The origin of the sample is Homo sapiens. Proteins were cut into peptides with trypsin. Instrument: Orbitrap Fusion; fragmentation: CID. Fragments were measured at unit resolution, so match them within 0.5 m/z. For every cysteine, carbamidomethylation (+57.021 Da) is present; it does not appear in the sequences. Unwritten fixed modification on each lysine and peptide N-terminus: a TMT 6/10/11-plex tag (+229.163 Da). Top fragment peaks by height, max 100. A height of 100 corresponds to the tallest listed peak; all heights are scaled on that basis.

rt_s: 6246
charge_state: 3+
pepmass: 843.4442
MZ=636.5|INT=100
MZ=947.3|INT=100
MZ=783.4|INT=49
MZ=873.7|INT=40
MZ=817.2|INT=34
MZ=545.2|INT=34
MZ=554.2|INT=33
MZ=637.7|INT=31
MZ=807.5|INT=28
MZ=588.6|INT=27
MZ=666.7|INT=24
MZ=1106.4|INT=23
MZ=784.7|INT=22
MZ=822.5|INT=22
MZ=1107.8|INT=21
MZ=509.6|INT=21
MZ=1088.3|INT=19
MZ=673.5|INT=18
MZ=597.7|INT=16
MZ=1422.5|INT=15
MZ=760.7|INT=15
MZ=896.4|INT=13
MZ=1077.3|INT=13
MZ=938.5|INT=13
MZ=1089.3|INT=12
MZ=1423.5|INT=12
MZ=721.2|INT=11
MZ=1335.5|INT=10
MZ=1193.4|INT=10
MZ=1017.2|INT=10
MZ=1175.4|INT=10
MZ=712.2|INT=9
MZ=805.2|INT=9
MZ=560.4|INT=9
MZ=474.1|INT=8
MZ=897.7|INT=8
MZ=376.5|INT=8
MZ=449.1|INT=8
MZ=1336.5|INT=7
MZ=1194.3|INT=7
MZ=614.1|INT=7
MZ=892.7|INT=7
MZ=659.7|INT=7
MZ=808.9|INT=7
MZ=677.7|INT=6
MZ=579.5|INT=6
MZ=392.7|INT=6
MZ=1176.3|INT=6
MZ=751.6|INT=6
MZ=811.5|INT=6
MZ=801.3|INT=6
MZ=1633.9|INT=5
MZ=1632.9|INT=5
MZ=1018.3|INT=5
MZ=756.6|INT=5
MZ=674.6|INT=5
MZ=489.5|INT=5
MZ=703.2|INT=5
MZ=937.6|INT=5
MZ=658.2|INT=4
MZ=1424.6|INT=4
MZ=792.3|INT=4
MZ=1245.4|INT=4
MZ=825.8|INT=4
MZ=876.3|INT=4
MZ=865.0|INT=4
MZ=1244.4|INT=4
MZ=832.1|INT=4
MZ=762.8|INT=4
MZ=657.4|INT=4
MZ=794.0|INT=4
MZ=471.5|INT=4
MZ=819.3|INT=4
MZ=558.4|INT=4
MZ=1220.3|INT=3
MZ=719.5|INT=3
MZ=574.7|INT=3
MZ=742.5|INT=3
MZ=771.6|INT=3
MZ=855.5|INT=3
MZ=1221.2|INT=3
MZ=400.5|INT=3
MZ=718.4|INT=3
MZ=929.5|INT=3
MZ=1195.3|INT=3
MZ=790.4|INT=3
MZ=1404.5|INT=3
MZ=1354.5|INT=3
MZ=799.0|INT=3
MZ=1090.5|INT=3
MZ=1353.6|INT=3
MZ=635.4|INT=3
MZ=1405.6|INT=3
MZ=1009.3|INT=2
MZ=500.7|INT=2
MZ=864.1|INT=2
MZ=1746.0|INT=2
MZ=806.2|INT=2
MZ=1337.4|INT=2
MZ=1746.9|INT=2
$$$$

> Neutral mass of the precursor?
First m/z − 1.00728, then × 3: 2527.311 Da.

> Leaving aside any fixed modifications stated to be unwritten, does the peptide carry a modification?
Yes, the peptide carries oxidation on M17.

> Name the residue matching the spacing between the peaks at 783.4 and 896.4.
Spacing 113.0 -> leucine or isoleucine (L/I), residue mass 113.1.

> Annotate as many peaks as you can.
b10++ at 545.2, y7++ at 554.2, b4 at 560.4, b11++ at 588.6, y8++ at 597.7, y3 at 636.5, y3 isotope at 637.7, b5 at 673.5, b5 isotope at 674.6, y10++ at 721.2, b14++ at 760.7, y4 at 783.4, b15++ or b7 at 817.2, b16++ at 873.7, y5 at 896.4, b17++ at 947.3, b9 at 1017.2, b9 isotope at 1018.3, b19++ at 1077.3, b10 at 1088.3, b10 isotope at 1089.3, y7 or y19++ at 1106.4, b11 at 1175.4, b11 isotope at 1176.3, y8 at 1193.4, y8 isotope at 1194.3, b12 at 1335.5, b12 isotope at 1336.5, y9 at 1353.6, y9 isotope at 1354.5, b13-H2O at 1404.5, b13-H2O isotope at 1405.6, b13 at 1422.5, b13 isotope at 1423.5, b15 at 1632.9, b15 isotope at 1633.9

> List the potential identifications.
{"STAALSGEAASCSPIIM[Oxidation]PYK": "99%"}

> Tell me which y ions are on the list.
y3, y4, y5, y7, y8, y9 and y10.

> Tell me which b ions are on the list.
b4, b5, b9, b10, b11, b12, b13, b14, b15, b16, b17 and b19.

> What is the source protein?
Ensconsin (MAP7, Q14244), residues 242 to 261.